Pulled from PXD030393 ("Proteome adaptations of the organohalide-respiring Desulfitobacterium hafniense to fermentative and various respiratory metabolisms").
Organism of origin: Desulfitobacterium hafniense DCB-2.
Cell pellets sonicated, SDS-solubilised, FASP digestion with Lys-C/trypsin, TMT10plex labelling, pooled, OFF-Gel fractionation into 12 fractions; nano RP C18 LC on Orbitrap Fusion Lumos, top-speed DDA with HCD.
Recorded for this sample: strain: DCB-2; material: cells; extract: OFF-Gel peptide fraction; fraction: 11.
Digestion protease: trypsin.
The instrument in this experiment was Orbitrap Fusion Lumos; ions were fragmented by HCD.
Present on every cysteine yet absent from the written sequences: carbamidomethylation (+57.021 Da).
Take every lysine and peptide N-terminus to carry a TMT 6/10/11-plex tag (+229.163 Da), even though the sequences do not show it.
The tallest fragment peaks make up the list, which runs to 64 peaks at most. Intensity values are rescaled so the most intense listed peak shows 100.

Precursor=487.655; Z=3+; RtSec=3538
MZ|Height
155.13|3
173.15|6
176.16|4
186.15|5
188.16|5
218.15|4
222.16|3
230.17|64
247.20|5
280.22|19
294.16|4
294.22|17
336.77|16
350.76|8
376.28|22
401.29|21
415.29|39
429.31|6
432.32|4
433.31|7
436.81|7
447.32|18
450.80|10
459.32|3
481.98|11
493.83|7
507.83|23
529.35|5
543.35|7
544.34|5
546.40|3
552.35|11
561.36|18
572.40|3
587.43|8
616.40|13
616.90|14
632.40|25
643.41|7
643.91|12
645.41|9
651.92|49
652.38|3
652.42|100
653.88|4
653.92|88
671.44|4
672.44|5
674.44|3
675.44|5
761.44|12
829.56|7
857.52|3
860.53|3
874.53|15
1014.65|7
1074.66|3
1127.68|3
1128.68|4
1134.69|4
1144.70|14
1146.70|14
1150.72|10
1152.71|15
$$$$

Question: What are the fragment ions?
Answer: y1 +K = 376.28; y2 +A = 447.32; y3 +N = 561.36; y4 +A = 632.40; y5 +E = 761.44; y6 +L = 874.53; b1 +K = 587.43; b1^2+ = 294.22; b2^2+ +L = 350.76; b3 +E = 829.56; b3^2+ = 415.29; b4^2+ +A = 450.80; b5 +N = 1014.65; b5^2+ = 507.83; b6^2+ +A = 543.35; y2-H2O = 429.31; y3-NH3 = 544.34; prec-NH3^3+ = 481.98; cleaved tag = 230.17

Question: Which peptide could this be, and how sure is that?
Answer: KLEANAK
Conf.: high

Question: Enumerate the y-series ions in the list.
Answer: y1, y2, y3, y4, y5 and y6.

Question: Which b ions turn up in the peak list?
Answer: b1, b2, b3, b4, b5 and b6.

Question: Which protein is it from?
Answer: Redox-active disulfide protein 2 (Dhaf_1221, B8G163), residues 15 to 21.